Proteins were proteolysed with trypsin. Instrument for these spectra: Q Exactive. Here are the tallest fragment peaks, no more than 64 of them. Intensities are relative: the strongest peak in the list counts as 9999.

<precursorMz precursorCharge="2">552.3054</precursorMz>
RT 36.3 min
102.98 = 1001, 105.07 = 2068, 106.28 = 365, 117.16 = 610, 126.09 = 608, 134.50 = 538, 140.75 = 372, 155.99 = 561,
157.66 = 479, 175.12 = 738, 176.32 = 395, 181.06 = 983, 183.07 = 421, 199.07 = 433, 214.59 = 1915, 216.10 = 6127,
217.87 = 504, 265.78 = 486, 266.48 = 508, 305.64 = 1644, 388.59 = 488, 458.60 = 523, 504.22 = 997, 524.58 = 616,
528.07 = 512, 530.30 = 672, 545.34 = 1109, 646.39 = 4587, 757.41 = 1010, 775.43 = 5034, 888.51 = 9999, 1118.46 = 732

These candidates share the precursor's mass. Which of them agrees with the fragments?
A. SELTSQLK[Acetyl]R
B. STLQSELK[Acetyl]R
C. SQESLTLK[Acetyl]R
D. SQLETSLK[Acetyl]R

D, peptide SQLETSLK[Acetyl]R.

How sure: 0.99
Annotated peaks: 175.12 (y1), 545.34 (y4), 646.39 (y5), 775.43 (y6), 888.51 (y7), 216.10 (b2), 757.41 (y6-18), 199.07 (b2-17), 126.09 (immonium K(ac)-17)